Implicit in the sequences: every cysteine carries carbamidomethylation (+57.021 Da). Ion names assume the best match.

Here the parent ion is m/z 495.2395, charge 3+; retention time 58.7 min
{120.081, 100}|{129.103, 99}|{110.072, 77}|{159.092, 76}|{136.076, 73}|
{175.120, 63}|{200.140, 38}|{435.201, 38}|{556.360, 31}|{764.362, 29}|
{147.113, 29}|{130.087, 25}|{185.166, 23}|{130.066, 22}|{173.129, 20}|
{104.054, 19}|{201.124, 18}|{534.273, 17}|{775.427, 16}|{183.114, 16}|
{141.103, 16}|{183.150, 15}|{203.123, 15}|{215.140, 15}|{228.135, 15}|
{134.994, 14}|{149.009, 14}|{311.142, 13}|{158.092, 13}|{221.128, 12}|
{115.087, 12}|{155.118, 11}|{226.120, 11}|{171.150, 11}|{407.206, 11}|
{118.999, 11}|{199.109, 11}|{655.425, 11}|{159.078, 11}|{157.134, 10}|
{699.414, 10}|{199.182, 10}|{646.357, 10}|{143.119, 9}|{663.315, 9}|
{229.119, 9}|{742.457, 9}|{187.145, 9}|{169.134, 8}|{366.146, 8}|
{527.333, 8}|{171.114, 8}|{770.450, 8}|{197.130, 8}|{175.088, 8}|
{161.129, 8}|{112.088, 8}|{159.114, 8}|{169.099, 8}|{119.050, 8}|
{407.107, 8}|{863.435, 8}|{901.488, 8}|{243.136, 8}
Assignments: 110.072 Imm-H | 159.092 Imm-W | 175.120 y1 | 435.201 b4 | 764.362 y6 | 104.054 Imm-M | 534.273 y4 | 311.142 b5²⁺ | 158.092 y1-NH3 | 407.206 a4 | 199.109 a2 | 663.315 y5 | 112.088 Imm-R-NH3 | 863.435 y7
Call: PEAHWVTEVMER
Assignment confidence: 0.99
PTMs: none
Molecular formula: C65H98N18O20S
Precursor error: +2.8 ppm
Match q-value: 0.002
Source protein: Nitrite oxidoreductase subunit A (narG, Q1PZD8)
Residues: 315-326

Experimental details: Species listed for the study: Candidatus Kuenenia stuttgartensis and Candidatus Brocadia sapporoensis. Bead-beating lysis, TCA precipitation, reduction/alkylation, trypsin digestion, HLB desalting, optional ZIC glycopeptide enrichment or in-gel digestion; nanoLC C18 on Q Exactive Plus, DDA top10 (MS2 17K or 140K resolution). Sample details: material: enrichment culture biomass. Proteins were subjected to digestion with trypsin. Fragmentation used: HCD.